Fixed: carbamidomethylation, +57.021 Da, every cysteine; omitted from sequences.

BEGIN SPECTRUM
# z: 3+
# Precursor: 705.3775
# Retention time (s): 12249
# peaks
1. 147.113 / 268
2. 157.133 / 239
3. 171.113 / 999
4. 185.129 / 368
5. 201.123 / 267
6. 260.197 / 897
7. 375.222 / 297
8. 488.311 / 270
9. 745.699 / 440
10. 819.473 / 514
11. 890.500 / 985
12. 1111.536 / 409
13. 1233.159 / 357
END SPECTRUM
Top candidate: GLSDTVASHTAALALSMLDLK
Estimated probability: 0.90
Modifications: none | Calculated mass: 2113.1089 Da | Mass error: +0.8 ppm | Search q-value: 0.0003 | Measured neutral mass: 2113.111 Da
Marked peaks:
147.113 → y1
157.133 → int. AL-CO
171.113 → b2
185.129 → int. AL
201.123 → int. LS
260.197 → y2
375.222 → y3
488.311 → y4
819.473 → y7
890.500 → y8
1111.536 → b12

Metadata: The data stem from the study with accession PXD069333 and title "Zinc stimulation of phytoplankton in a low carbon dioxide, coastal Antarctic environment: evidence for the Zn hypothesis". Shipboard incubation experiments with natural coastal Antarctic phytoplankton communities tested whether zinc, iron and vitamin B12 limit growth. Seawater was amended with iron, zinc, B12, combinations, or the iron chelator desferrioxamine B, and the biomass was analysed by metaproteomics to detect zinc and iron stress proteins. The sample: organism: marine phytoplankton community (marine metagenome); material: seawater particulate biomass on GFF filter; setting: coastal Antarctic surface ocean, shipboard incubation. The proteins underwent trypsin digestion. Spectra from Orbitrap Fusion.